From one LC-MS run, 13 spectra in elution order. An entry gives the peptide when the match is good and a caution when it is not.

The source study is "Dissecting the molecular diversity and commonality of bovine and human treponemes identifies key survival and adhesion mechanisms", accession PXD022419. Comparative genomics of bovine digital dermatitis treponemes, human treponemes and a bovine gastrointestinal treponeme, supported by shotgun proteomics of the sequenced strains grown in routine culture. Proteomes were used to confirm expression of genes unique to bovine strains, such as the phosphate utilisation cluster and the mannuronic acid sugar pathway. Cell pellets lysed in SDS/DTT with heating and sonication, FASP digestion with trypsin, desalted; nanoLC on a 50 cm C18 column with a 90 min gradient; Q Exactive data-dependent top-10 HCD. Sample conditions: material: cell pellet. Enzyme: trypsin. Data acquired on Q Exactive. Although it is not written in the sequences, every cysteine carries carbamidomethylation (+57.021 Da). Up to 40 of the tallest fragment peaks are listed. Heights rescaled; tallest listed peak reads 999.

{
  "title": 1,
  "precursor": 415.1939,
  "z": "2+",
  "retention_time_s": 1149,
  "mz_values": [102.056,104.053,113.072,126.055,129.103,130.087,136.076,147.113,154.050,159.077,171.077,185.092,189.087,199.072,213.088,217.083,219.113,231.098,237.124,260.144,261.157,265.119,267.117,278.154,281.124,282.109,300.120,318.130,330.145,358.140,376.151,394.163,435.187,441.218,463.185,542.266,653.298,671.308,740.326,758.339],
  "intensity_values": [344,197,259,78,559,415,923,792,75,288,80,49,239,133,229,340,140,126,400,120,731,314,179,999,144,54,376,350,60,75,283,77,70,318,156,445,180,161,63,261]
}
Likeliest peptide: ASETYMK
Confidence: 99%
Calculated mass: 828.3688 Da | Mass error: +5.4 ppm | Share of listed intensity explained: 81% | Backbone bonds with an ion: 6 of 6 | Neutral mass: 828.373 Da
What each peak is: 102.056 (imm(E)) | 104.053 (imm(M)) | 129.103 (y1-H2O+) | 130.087 (y1-NH3+) | 136.076 (imm(Y)) | 147.113 (y1+) | 159.077 (b2+) | 189.087 (internal-SE-CO) | 199.072 (internal-SE-H2O) | 213.088 (internal-ET-H2O) | 217.083 (internal-SE) | 231.098 (internal-ET) | 237.124 (internal-TY-CO) | 260.144 (y2-H2O+) | 265.119 (internal-TY) | 278.154 (y2+) | 300.120 (internal-SET-H2O) | 318.130 (internal-SET) | 376.151 (internal-ETY-H2O) | 394.163 (internal-ETY) | 441.218 (y3+) | 542.266 (y4+) | 653.298 (y5-H2O+) | 671.308 (y5+) | 740.326 (y6-H2O+) | 758.339 (y6+)

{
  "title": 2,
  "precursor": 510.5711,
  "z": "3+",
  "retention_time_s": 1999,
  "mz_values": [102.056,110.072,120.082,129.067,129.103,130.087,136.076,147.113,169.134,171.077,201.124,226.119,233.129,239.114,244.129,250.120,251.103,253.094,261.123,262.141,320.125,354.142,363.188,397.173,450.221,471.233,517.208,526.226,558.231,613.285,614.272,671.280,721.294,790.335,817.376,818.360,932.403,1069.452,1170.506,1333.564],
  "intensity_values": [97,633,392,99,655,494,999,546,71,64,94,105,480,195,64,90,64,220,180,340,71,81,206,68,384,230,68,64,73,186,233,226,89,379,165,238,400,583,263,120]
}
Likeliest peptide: VPYTHDGFYSTDK
Confidence: 99%
Calculated mass: 1528.6834 Da | Mass error: +5.3 ppm | Share of listed intensity explained: 81% | Backbone bonds with an ion: 10 of 12 | Neutral mass: 1528.691 Da
What each peak is: 110.072 (imm(H)) | 120.082 (imm(F)) | 129.103 (y1-H2O+) | 130.087 (y1-NH3+) | 136.076 (imm(Y)) | 147.113 (y1+) | 169.134 (a2+) | 233.129 (internal-PY-CO) | 239.114 (internal-TH) | 244.129 (y2-H2O+) | 251.103 (internal-YS) | 253.094 (internal-HD) | 261.123 (internal-PY) | 262.141 (y2+) | 320.125 (internal-DGF) | 354.142 (internal-THD) | 363.188 (y3+) | 450.221 (y4+) | 517.208 (internal-YTHD) | 526.226 (y9-H2O++) | 613.285 (y5+) | 671.280 (internal-PYTHDG) | 817.376 (y7+) | 932.403 (y8+) | 1069.452 (y9+) | 1170.506 (y10+) | 1333.564 (y11+)

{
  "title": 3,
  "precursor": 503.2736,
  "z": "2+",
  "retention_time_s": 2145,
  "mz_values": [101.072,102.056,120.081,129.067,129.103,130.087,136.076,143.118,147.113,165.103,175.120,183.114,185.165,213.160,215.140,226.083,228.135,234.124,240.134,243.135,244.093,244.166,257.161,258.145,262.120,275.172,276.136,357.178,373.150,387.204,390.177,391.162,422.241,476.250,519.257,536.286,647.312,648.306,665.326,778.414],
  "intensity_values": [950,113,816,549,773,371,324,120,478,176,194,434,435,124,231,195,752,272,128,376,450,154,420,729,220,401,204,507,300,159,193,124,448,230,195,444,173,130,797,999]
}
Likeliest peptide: GAVLENFQK
Confidence: 99%
Calculated mass: 1004.5291 Da | Mass error: +3.5 ppm | Share of listed intensity explained: 87% | Backbone bonds with an ion: 7 of 8 | Neutral mass: 1004.533 Da
What each peak is: 101.072 (a2+) | 102.056 (imm(E)) | 120.081 (imm(F)) | 129.067 (b2+) | 129.103 (y1-H2O+) | 130.087 (y1-NH3+) | 147.113 (y1+) | 185.165 (internal-VL-CO) | 213.160 (internal-VL) | 215.140 (internal-LE-CO) | 226.083 (internal-EN-H2O) | 228.135 (b3+) | 234.124 (internal-NF-CO) | 243.135 (internal-LE) | 244.093 (internal-EN) | 257.161 (y2-H2O+) | 258.145 (y2-NH3+) | 262.120 (internal-NF) | 275.172 (y2+) | 276.136 (internal-FQ) | 357.178 (internal-LEN) | 373.150 (internal-ENF-H2O) | 390.177 (internal-NFQ) | 391.162 (internal-ENF) | 422.241 (y3+) | 519.257 (y4-NH3+) | 536.286 (y4+) | 647.312 (y5-H2O+) | 648.306 (y5-NH3+) | 665.326 (y5+) | 778.414 (y6+)

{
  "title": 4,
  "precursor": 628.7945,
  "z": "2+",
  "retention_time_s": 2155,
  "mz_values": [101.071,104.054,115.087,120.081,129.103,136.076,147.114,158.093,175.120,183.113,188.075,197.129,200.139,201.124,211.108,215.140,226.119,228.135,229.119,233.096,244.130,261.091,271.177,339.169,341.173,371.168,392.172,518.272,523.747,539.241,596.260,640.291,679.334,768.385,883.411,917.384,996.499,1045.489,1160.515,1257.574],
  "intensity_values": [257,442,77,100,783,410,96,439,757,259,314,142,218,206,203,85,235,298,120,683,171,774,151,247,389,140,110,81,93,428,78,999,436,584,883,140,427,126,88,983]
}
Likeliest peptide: MELDKTFCGR
Confidence: 99%
Calculated mass: 1255.5689 Da | Mass error: +4.4 ppm | Share of listed intensity explained: 53% | Backbone bonds with an ion: 7 of 9 | Neutral mass: 1255.574 Da
What each peak is: 104.054 (imm(M)) | 120.081 (imm(F)) | 158.093 (y1-NH3+) | 175.120 (y1+) | 201.124 (internal-LD-CO) | 229.119 (internal-LD) | 233.096 (a2+) | 244.130 (internal-DK) | 261.091 (b2+) | 392.172 (y3+) | 539.241 (y4+) | 640.291 (y5+) | 768.385 (y6+) | 883.411 (y7+) | 996.499 (y8+)

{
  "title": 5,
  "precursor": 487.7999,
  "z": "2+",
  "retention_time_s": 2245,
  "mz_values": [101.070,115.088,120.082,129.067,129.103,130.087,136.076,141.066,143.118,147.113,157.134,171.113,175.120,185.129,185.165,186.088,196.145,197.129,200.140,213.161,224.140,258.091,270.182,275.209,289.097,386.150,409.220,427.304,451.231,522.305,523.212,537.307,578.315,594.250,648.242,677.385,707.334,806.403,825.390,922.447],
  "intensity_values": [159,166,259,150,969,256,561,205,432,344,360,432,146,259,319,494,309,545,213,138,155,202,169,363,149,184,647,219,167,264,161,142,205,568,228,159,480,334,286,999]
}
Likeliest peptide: ALLVSTSVGK
Confidence: 90%
Calculated mass: 973.5808 Da | Mass error: +4.6 ppm | Share of listed intensity explained: 20% | Backbone bonds with an ion: 4 of 9 | Neutral mass: 973.585 Da
What each peak is: 129.103 (y1-H2O+) | 130.087 (y1-NH3+) | 147.113 (y1+) | 157.134 (a2+) | 185.129 (b2+) | 578.315 (y6+) | 677.385 (y7+)
Probably co-isolated: AVVLAMGCR (2+, m/z 488.76): 171.113 (b2+) | 175.120 (y1+) | 270.182 (b3+) | 523.212 (y4+) | 594.250 (y5+) | 707.334 (y6+) | 806.403 (y7+)

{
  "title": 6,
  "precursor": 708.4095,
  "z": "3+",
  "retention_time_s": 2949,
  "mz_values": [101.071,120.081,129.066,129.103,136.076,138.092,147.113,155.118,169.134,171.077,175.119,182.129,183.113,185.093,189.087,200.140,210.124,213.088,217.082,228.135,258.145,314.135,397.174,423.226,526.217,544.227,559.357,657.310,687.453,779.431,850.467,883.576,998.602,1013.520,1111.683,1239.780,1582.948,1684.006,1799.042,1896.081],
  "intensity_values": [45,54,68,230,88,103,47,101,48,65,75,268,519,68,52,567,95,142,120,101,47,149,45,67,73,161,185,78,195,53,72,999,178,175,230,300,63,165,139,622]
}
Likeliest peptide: QVPDTTEIKLDPVKGTLIR
Confidence: 99%
Calculated mass: 2122.1998 Da | Mass error: +3.2 ppm | Share of listed intensity explained: 69% | Backbone bonds with an ion: 11 of 18 | Neutral mass: 2122.207 Da
What each peak is: 101.071 (a1+) | 175.119 (y1+) | 185.093 (internal-PD-CO) | 189.087 (internal-DT-CO) | 200.140 (a2+) | 210.124 (b2-H2O+) | 213.088 (internal-PD) | 217.082 (internal-DT) | 228.135 (b2+) | 314.135 (internal-PDT) | 544.227 (internal-PDTTE) | 559.357 (y5+) | 657.310 (internal-PDTTEI) | 687.453 (y6+) | 883.576 (y8+) | 998.602 (y9+) | 1111.683 (y10+) | 1239.780 (y11+) | 1582.948 (y14+) | 1684.006 (y15+) | 1799.042 (y16+) | 1896.081 (y17+)

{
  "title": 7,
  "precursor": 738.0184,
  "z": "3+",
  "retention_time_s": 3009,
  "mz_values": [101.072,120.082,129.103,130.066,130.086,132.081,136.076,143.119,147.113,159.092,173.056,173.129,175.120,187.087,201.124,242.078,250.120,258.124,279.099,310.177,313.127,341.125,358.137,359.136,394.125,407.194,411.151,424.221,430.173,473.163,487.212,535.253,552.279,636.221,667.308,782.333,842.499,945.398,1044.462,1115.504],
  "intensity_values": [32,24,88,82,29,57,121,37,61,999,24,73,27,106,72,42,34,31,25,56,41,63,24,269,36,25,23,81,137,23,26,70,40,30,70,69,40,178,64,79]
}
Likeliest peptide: VETAGDGTANVSGAESEFTTIR
Confidence: 60%
Neutral mass: 2211.033 Da
What each peak is: 120.082 (imm(F)) | 175.120 (y1+) | 201.124 (a2+) | 310.177 (y5-H2O++)

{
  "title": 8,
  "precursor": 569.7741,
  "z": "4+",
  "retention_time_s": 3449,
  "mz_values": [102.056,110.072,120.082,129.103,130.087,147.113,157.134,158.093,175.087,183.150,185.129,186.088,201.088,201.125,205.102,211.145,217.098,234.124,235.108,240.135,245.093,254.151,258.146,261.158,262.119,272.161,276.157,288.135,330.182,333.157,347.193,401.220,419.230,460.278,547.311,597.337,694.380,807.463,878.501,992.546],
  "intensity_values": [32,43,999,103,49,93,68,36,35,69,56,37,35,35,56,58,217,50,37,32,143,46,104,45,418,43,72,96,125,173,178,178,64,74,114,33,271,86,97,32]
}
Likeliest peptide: VHCASFSEGLLESELFGHEK
Confidence: 60%
Neutral mass: 2275.067 Da
What each peak is: 102.056 (imm(E)) | 110.072 (imm(H)) | 120.082 (imm(F)) | 129.103 (y1-H2O+) | 130.087 (y1-NH3+) | 147.113 (y1+) | 258.146 (y2-H2O+) | 276.157 (y2+)
Probably co-isolated: FNAIFSLAEK (2+, m/z 570.31): 262.119 (b2+) | 333.157 (b3+) | 347.193 (y3+) | 460.278 (y4+) | 547.311 (y5+) | 694.380 (y6+) | 807.463 (y7+) | 878.501 (y8+) | 992.546 (y9+)

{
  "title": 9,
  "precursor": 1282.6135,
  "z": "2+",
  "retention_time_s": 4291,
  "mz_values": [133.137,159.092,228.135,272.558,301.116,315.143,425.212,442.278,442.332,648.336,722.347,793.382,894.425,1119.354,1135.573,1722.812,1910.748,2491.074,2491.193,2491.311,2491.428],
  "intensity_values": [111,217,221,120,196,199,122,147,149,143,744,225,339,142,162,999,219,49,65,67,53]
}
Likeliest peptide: VQNGEWQPVEDFLQTAPAEYSR
Confidence: 90%
Calculated mass: 2563.1979 Da | Mass error: +5.7 ppm | Share of listed intensity explained: 73% | Backbone bonds with an ion: 7 of 21 | Neutral mass: 2563.212 Da
What each peak is: 159.092 (imm(W)) | 228.135 (b2+) | 301.116 (internal-NGE) | 315.143 (internal-WQ) | 425.212 (y3+) | 722.347 (y6+) | 793.382 (y7+) | 894.425 (y8+) | 1135.573 (y10+) | 1722.812 (y15+)

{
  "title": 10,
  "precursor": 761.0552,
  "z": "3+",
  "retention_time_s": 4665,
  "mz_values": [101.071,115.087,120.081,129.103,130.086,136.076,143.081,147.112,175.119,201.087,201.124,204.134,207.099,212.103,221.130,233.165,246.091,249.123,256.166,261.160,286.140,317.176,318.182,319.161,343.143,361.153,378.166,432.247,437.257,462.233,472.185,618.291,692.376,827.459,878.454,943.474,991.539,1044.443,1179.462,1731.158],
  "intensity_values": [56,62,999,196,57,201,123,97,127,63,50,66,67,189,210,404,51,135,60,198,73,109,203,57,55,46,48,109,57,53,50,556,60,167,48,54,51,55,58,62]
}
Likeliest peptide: TFEAVEGGIGDTLIFIPNMEK
Confidence: 90%
Calculated mass: 2280.1348 Da | Mass error: +3.9 ppm | Share of listed intensity explained: 65% | Backbone bonds with an ion: 6 of 20 | Neutral mass: 2280.144 Da
What each peak is: 120.081 (imm(F)) | 129.103 (y1-H2O+) | 130.086 (y1-NH3+) | 147.112 (y1+) | 201.087 (internal-EA) | 212.103 (internal-PN) | 221.130 (a2+) | 233.165 (internal-IF-CO) | 246.091 (internal-NM) | 249.123 (b2+) | 261.160 (internal-IF) | 286.140 (internal-VEG) | 343.143 (internal-PNM) | 378.166 (b3+) | 472.185 (internal-PNME) | 618.291 (y5+) | 878.454 (y7+) | 991.539 (y8+)

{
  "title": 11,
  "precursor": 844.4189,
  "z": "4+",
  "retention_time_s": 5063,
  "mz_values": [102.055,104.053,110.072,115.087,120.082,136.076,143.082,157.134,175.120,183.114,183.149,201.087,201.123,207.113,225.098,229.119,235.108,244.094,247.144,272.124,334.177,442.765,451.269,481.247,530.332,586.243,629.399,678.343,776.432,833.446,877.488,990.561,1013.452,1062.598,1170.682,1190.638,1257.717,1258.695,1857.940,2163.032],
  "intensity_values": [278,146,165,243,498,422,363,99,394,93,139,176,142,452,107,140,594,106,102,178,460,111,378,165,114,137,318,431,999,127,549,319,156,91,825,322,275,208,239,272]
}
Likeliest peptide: AAEAGADILDTAISSMSMGTSHSPTETIVEILR
Confidence: 90%
Calculated mass: 3373.6381 Da | Mass error: +2.5 ppm | Share of listed intensity explained: 36% | Backbone bonds with an ion: 10 of 32 | Neutral mass: 3373.646 Da
What each peak is: 102.055 (imm(E)) | 104.053 (imm(M)) | 110.072 (imm(H)) | 115.087 (a2+) | 143.082 (b2+) | 175.120 (y1+) | 244.094 (internal-GAD) | 272.124 (b3+) | 530.332 (y4+) | 586.243 (b7+) | 629.399 (y5+) | 1170.682 (y10+) | 1257.717 (y11+) | 1857.940 (y17+) | 2163.032 (y20+)

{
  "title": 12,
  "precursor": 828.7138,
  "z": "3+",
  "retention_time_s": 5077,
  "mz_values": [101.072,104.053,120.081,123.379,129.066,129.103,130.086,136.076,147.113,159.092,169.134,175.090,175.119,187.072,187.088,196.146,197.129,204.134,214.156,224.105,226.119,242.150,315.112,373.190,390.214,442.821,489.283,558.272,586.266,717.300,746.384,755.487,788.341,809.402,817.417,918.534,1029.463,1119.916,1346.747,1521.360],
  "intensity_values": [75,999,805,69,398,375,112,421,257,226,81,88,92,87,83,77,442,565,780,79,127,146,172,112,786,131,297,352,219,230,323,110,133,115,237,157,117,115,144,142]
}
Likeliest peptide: QIPGCTGIMAMMDNFAAGEVWGK
Confidence: 90%
Calculated mass: 2483.1106 Da | Mass error: +3.6 ppm | Share of listed intensity explained: 69% | Backbone bonds with an ion: 7 of 22 | Neutral mass: 2483.120 Da
What each peak is: 101.072 (a1+) | 104.053 (imm(M)) | 120.081 (imm(F)) | 129.066 (internal-AG) | 129.103 (y1-H2O+) | 130.086 (y1-NH3+) | 147.113 (y1+) | 159.092 (imm(W)) | 187.072 (internal-GE) | 204.134 (y2+) | 214.156 (a2+) | 242.150 (b2+) | 315.112 (internal-PGC) | 373.190 (y3-NH3+) | 390.214 (y3+) | 489.283 (y4+) | 586.266 (internal-PGCTGI) | 746.384 (y7+) | 809.402 (b8-H2O+) | 817.417 (y8+)

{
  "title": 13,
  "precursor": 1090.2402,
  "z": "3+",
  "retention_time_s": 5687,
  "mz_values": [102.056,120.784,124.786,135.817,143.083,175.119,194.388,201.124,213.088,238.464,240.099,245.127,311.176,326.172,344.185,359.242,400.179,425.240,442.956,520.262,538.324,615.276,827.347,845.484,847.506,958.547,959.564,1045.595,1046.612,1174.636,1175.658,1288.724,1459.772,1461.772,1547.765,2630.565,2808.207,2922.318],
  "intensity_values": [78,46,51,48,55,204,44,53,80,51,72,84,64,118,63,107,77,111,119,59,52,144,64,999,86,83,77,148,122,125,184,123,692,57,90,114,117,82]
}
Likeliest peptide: AAEQTNPDIVITEIGGTVGDIESLPFIEAIR
Confidence: 90%
Calculated mass: 3267.6875 Da | Mass error: +3.5 ppm | Share of listed intensity explained: 65% | Backbone bonds with an ion: 10 of 30 | Neutral mass: 3267.699 Da
What each peak is: 102.056 (imm(E)) | 143.083 (b2+) | 175.119 (y1+) | 201.124 (internal-TV) | 213.088 (internal-PD) | 245.127 (internal-PF) | 326.172 (internal-PDI) | 359.242 (y3+) | 400.179 (b4+) | 425.240 (internal-PDIV) | 538.324 (internal-PDIVI) | 615.276 (b6+) | 827.347 (b8+) | 845.484 (y7+) | 1045.595 (y9+) | 1174.636 (y10+) | 1459.772 (y13+)